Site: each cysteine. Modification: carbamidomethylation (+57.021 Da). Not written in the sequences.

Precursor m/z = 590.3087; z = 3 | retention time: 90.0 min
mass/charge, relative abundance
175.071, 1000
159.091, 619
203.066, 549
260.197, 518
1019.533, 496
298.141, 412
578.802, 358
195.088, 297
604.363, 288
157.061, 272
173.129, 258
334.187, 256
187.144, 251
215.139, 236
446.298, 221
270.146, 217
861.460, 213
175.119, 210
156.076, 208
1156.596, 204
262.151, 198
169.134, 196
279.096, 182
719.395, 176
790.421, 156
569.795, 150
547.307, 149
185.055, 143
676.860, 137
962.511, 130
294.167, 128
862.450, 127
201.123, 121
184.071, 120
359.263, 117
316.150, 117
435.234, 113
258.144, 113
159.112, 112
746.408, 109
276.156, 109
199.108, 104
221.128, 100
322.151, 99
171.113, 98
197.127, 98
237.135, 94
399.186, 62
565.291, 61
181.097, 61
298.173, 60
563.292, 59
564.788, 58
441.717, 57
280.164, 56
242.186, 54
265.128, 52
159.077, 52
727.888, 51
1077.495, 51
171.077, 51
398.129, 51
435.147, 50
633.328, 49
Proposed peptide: DSLTPVHGTAADSASVLK (99%)
Calculated monoisotopic mass: 1767.9003 Da | Precursor error: +2.2 ppm | Bonds covered: 13 of 17 | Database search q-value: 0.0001 | Observed mass: 1767.904 Da | Order taken from the database: D1-S2, P5-V6, S13-A14, L17-K18
Marked peaks: 175.07 (a(2)) | 203.07 (b(2)) | 260.20 (y(2)) | 1019.53 (y(11)) | 298.14 (b(3)-H2O) | 578.80 (y(12)^2) | 195.09 (internal-HG) | 604.36 (y(6)) | 173.13 (internal-SL-CO) | 334.19 (internal-PVH) | 215.14 (y(4)-NH3^2) | 446.30 (y(4)) | 861.46 (y(9)) | 1156.60 (y(12)) | 169.13 (internal-PV-CO) | 719.40 (y(7)) | 790.42 (y(8)) | 569.80 (y(12)-H2O^2) | 185.06 (b(2)-H2O) | 676.86 (y(14)^2) | 962.51 (y(10)) | 201.12 (internal-SL) | 359.26 (y(3)) | 316.15 (b(3)) | 435.23 (internal-TPVH) | 258.14 (internal-ASV) | 199.11 (internal-TP) | 171.11 (internal-TP-CO) | 197.13 (internal-PV) | 237.14 (internal-VH) | 399.19 (b(4)-H2O) | 181.10 (internal-TP-H2O) | 298.17 (internal-TPV) | 563.29 (internal-PVHGTA) | 280.16 (internal-TPV-H2O) | 242.19 (y(2)-H2O) | 159.08 (internal-GT)

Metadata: Organism(s): Mus musculus. Proteins were proteolysed with trypsin. Measured on Q Exactive (HCD).